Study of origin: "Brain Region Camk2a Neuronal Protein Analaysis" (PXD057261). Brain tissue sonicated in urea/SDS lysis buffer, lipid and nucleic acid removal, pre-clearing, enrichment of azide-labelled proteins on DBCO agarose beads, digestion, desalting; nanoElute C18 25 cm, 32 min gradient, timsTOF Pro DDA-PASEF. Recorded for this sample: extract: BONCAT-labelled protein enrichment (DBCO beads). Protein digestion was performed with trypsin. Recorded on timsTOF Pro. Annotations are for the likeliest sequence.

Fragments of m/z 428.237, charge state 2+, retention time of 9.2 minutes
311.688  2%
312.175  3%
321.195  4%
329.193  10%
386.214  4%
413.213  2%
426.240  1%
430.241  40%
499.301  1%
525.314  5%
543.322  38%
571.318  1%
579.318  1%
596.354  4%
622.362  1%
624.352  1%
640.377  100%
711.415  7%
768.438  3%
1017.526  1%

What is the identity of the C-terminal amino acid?
R = arginine.

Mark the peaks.
329.193 -> y3 +PGR | 430.241 -> y4 +T | 543.322 -> y5 +L | 640.377 -> y6 +P | 711.415 -> y7 +A | 768.438 -> y8 +G | 413.213 -> y4-NH3 | 525.314 -> y5-H2O | 622.362 -> y6-H2O | 311.688 -> y6-H2O^2

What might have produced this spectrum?
SGAPLTPGR (99%)

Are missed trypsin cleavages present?
It has none.

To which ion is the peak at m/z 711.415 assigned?
The annotation at m/z 711.415 is y7, which stands for the last 7 residues (APLTPGR), charge 1+.